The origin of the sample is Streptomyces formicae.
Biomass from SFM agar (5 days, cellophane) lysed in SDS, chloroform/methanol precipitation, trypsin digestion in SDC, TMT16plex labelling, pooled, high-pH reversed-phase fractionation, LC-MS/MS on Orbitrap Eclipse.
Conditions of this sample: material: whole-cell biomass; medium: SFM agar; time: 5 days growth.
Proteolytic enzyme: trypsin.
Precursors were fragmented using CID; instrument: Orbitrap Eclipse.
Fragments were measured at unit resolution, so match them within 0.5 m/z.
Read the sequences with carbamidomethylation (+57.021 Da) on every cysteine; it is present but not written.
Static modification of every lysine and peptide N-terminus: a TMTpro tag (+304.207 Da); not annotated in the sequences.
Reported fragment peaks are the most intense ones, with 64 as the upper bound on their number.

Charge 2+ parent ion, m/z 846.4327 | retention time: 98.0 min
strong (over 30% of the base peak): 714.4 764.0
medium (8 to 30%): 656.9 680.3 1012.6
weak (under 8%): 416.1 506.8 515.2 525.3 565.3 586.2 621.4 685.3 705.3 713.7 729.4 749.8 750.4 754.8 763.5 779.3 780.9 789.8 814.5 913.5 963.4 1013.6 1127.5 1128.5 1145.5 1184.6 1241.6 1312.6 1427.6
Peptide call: GYGFIAVDGGADVF
Chance of being right: 99%
Elemental formula: C73[13C]7H115N15[15N]2O23 | Theoretical neutral mass: 1690.8527 Da | Precursor error: -1.1 ppm | Explained intensity: 31% | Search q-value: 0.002 | Order not fixed by the main ion series: G1-Y2, G3-F4, I5-A6, A11-D12, V13-F14
Labelled peaks: 525.3 b2 | 656.9 y13-H2O(2+) or b11(2+) | 680.3 y7 | 729.4 b4 | 779.3 y8 | 814.5 a5 | 913.5 b6 | 1012.6 b7 | 1013.6 b7 iso1 | 1127.5 b8 | 1128.5 b8 iso1 | 1184.6 b9 | 1241.6 b10 | 1427.6 b12